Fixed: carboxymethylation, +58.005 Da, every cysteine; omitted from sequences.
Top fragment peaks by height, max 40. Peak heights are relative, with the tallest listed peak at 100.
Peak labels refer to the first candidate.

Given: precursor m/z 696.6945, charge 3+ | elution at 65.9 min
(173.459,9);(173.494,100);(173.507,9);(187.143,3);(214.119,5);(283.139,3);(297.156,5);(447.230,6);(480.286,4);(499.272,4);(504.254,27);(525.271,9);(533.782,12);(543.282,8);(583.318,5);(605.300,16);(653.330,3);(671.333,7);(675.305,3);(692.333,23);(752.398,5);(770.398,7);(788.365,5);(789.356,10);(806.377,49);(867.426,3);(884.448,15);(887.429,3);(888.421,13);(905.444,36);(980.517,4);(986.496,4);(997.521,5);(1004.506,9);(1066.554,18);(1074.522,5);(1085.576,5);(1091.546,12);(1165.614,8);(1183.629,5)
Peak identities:
187.143: a2
214.119: internal-VN
447.230: y5
504.254: y6
525.271: b6-H2O
543.282: b6
605.300: y7
653.330: b8-H2O
671.333: b8
675.305: y8-NH3
692.333: y8
752.398: b9-H2O
770.398: b9
788.365: y9-H2O
789.356: y9-NH3
806.377: y9
867.426: b10-NH3
884.448: b10
887.429: y10-H2O
888.421: y10-NH3
905.444: y10
980.517: b11-NH3
986.496: y11-H2O
997.521: b11
1004.506: y11
1066.554: b12-H2O
1074.522: y12-NH3
1091.546: y12
1165.614: b13-H2O
1183.629: b13
Candidates, best first:
1) LTGDGVGAVNISVVNSTGGAGSR (prob. 0.99)
PTMs: none; Matched intensity: 68%; Bond coverage: 12 of 22; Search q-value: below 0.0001; Observed mass: 2087.062 Da; Order not shown by the fragments: L1-V6, G7-A8, G19-R23

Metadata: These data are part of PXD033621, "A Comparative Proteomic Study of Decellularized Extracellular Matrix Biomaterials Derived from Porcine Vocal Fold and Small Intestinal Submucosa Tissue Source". Organism: Sus scrofa. The peptides come from proteins digested with trypsin. The instrument in this experiment was Orbitrap Fusion.